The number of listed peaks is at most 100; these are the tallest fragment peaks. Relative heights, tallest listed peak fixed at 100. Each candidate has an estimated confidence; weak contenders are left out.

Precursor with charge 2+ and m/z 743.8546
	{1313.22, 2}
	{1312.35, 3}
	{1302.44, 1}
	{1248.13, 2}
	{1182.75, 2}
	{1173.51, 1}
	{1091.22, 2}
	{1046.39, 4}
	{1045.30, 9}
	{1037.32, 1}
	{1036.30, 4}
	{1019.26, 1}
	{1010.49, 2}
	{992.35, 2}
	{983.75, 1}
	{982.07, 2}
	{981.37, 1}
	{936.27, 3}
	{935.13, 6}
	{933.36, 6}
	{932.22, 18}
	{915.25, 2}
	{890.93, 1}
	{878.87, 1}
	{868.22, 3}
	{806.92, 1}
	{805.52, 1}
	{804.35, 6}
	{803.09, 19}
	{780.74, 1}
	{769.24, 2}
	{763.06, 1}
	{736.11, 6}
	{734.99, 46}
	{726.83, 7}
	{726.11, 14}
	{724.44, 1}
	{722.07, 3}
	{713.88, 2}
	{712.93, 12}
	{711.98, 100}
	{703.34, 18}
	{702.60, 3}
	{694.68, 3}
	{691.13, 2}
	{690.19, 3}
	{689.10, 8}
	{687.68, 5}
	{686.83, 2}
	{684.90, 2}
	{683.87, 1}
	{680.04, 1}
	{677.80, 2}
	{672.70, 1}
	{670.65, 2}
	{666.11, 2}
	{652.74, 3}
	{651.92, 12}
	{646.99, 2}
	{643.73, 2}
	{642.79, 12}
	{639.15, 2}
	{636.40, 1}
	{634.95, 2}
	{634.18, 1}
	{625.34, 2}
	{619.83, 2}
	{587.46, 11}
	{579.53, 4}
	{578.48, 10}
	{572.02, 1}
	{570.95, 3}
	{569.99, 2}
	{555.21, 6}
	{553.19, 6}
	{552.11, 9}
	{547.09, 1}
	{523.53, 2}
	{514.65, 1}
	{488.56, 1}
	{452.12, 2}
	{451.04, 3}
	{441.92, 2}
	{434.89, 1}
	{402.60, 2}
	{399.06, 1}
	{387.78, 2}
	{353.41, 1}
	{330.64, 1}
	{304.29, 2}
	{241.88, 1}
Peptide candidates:
* LAEQLENHTM[Oxidation]ER 99%
Monoisotopic mass: 1485.6882 Da
Mass error: +4.3 ppm
Explained intensity: 38%
Backbone bonds with an ion: 9 of 11
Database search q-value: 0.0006
Protein match: Pseudouridine synthase (C8U37_10890, A0A2T5IL43)
Position in protein: 156-167
Taxon: Trichococcus patagoniensis
Measured neutral mass: 1485.695 Da
Residues the ladder does not order: L1-A2, M10-E11
Fragment matches: {"y3": 451.04, "y4": 552.11, "y5": 689.10, "y6": 803.09, "y7": 932.22, "y8": 1045.30, "y9++": 587.46, "y10++": 651.92, "b4": 441.92, "b5": 555.21, "b9": 1036.30, "b11": 1312.35, "y10-H2O++": 642.79, "b6-H2O": 666.11, "prec-H2O++": 734.99, "y5 iso1": 690.19, "y7 iso1": 933.36, "b9 iso1": 1037.32, "y8 iso1": 1046.39, "b11 iso1": 1313.22}

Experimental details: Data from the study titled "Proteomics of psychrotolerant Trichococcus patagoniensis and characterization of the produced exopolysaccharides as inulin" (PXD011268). Sample source (organism): Trichococcus patagoniensis. Sample conditions: strain: DSM 18806T; material: cells; treatment: growth at 0 °C; extract: French press lysate, in-gel tryptic digest; fraction: gel slice c. The peptides result from digestion with trypsin. Which instrument and fragmentation? LTQ Orbitrap and CID. Fragment m/z values are accurate only to about 0.5.